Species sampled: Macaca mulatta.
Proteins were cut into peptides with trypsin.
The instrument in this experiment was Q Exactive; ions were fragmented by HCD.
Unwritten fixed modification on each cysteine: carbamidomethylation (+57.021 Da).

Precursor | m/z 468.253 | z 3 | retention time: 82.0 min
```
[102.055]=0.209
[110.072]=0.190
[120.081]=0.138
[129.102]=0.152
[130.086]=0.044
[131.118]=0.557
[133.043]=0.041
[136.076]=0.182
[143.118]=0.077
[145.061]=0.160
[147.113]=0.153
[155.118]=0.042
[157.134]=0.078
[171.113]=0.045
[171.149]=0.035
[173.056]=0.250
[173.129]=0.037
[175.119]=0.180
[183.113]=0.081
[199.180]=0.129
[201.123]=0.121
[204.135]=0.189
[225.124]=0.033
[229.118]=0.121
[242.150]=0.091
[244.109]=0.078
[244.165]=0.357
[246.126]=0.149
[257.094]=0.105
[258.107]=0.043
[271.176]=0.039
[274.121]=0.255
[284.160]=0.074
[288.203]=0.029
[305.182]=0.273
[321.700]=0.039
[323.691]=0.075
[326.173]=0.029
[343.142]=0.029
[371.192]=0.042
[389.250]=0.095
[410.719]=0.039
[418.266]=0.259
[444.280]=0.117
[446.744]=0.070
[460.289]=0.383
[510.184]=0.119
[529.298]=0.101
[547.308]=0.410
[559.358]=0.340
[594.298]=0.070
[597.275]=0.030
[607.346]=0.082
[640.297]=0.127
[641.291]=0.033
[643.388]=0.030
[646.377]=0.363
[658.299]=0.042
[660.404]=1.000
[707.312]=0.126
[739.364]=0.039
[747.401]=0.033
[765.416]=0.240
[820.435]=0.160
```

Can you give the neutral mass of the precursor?
With 1.00728 as the proton mass, (m/z − 1.00728) × 3 = 1401.737 Da.

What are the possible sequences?
  IQEEGTVVELTGK | 99%

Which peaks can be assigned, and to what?
147.113 = y1, 204.135 = y2, 305.182 = y3, 418.266 = y4, 547.308 = y5, 646.377 = y6, 323.691 = y6++, 242.150 = b2, 371.192 = b3, 658.299 = b6, 129.102 = y1-H2O, 130.086 = y1-NH3, 201.123 = y4-NH3++, 529.298 = y5-H2O, 225.124 = b2-NH3, 640.297 = b6-H2O, 739.364 = b7-H2O, 102.055 = imm(E)
Likely also present: LCTVATLR (2+, m/z 467.26): 175.119 = y1, 274.121 = b2, 288.203 = y2, 389.250 = y3, 460.289 = y4, 559.358 = y5, 660.404 = y6, 820.435 = y7